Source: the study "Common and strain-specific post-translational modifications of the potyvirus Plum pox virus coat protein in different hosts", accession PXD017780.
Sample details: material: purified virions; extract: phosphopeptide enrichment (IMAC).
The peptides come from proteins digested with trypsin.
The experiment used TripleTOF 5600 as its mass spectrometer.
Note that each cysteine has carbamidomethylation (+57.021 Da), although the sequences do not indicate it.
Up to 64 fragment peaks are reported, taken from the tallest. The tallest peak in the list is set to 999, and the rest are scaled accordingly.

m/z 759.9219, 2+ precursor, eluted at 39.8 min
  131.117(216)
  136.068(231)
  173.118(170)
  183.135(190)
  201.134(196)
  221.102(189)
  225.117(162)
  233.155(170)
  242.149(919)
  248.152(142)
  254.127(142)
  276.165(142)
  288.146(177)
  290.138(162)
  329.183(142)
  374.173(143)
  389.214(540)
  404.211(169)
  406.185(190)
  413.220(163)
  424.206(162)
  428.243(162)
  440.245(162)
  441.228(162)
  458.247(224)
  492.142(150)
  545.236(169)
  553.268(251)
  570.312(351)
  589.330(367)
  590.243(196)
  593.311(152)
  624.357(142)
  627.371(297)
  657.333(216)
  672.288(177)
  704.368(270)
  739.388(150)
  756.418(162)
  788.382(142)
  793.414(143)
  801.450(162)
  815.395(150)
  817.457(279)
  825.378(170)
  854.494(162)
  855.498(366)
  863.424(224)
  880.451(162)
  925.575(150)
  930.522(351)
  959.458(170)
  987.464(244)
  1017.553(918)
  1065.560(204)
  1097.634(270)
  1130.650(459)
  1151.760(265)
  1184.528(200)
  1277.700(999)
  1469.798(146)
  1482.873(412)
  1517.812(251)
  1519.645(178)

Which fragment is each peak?
* 704.368 = y6
* 817.457 = y7
* 1017.553 = y9
* 1130.650 = y10
* 1277.700 = y11
* 242.149 = b2
* 389.214 = b3
* 589.330 = b5
* 930.522 = b8
* 329.183 = int(NIT)

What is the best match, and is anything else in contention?
LQFLSLLDNNITK
Confidence: firm, 99%
Could also be: none

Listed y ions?
y6, y7, y9, y10 and y11.

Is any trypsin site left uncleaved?
It has none.

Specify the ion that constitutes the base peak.
m/z 1277.700 is due to y11, that is, the last 11 residues (FLSLLDNNITK), charge 1+.

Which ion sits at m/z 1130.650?
The signal at m/z 1130.650 corresponds to y10, namely the last 10 residues (LSLLDNNITK), charge 1+.